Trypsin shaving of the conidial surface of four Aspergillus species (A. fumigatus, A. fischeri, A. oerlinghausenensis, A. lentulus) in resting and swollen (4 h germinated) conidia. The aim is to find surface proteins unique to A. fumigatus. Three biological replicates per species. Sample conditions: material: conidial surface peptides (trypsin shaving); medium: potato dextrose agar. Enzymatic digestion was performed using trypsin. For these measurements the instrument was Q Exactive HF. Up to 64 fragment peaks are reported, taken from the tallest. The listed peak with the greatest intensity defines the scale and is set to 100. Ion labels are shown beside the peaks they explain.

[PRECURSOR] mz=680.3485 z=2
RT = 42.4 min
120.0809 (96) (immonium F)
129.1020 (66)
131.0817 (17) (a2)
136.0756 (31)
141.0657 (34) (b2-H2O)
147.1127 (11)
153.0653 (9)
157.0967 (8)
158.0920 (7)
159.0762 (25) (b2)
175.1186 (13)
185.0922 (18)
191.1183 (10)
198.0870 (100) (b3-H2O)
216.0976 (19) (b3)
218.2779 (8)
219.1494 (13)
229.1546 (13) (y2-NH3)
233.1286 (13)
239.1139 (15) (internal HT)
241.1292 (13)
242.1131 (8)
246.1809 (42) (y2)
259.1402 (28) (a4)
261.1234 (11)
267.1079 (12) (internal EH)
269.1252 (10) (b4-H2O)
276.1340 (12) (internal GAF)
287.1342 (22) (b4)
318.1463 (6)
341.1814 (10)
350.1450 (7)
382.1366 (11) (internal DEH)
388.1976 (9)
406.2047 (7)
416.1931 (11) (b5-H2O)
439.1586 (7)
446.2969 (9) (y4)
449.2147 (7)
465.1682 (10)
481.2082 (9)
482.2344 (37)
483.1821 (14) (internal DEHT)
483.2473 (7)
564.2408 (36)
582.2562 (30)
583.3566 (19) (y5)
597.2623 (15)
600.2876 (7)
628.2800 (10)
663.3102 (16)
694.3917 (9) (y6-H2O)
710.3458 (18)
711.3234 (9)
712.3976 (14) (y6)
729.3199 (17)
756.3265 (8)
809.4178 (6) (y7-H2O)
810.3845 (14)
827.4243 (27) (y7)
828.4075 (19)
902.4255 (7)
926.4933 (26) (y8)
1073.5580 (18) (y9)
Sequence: GTGAFVDEHTVKV [secure]
Modifications: none | Calculated monoisotopic mass: 1358.6830 Da | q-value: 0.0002 | Cleavage: one end was not made by the enzyme | Residues the ladder does not order: G1-T2, T10-V11, K12-V13